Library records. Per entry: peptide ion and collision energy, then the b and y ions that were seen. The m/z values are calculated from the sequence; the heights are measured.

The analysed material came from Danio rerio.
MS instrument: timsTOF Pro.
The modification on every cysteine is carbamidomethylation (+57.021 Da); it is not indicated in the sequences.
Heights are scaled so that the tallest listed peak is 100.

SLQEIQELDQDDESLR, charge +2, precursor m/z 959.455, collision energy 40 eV
329.182 (rel. int. 81)(b3) 375.235 (rel. int. 100)(y3) 458.225 (rel. int. 22)(b4)
504.278 (rel. int. 37)(y4) 571.309 (rel. int. 61)(b5) 699.367 (rel. int. 67)(b6)
734.332 (rel. int. 17)(y6) 828.410 (rel. int. 17)(b7) 862.390 (rel. int. 69)(y7)
977.417 (rel. int. 39)(y8) 1090.501 (rel. int. 78)(y9) 1347.602 (rel. int. 67)(y11)

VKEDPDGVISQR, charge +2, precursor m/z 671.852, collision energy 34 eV
228.171 (rel. int. 15)(b2) 303.178 (rel. int. 7)(y2) 357.213 (rel. int. 40)(b3)
390.210 (rel. int. 12)(y3) 472.240 (rel. int. 50)(b4) 503.294 (rel. int. 15)(y4)
569.293 (rel. int. 1)(b5) 602.362 (rel. int. 8)(y5) 659.383 (rel. int. 52)(y6)
684.320 (rel. int. 9)(b6) 741.341 (rel. int. 4)(b7) 774.410 (rel. int. 13)(y7)
840.410 (rel. int. 6)(b8) 871.463 (rel. int. 100)(y8) 953.494 (rel. int. 4)(b9)
986.490 (rel. int. 21)(y9) 1115.533 (rel. int. 27)(y10) 1168.584 (rel. int. 4)(b11)
1243.628 (rel. int. 11)(y11)

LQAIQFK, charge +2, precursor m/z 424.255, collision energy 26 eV
242.150 (rel. int. 44)(b2) 294.181 (rel. int. 80)(y2) 313.187 (rel. int. 60)(b3)
422.240 (rel. int. 100)(y3) 426.271 (rel. int. 16)(b4) 535.324 (rel. int. 64)(y4)
554.330 (rel. int. 12)(b5) 606.361 (rel. int. 100)(y5) 701.398 (rel. int. 14)(b6)
734.420 (rel. int. 75)(y6)

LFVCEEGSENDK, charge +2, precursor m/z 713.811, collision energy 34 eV
261.160 (rel. int. 100)(b2) 262.140 (rel. int. 76)(y2) 360.228 (rel. int. 43)(b3)
376.183 (rel. int. 57)(y3) 505.225 (rel. int. 72)(y4) 520.259 (rel. int. 68)(b4)
592.257 (rel. int. 39)(y5) 649.279 (rel. int. 47)(y6) 649.301 (rel. int. 73)(b5)
778.321 (rel. int. 31)(y7) 778.344 (rel. int. 44)(b6) 907.364 (rel. int. 23)(y8)
1051.440 (rel. int. 21)(b9) 1067.395 (rel. int. 43)(y9) 1166.463 (rel. int. 22)(y10)
1313.531 (rel. int. 10)(y11)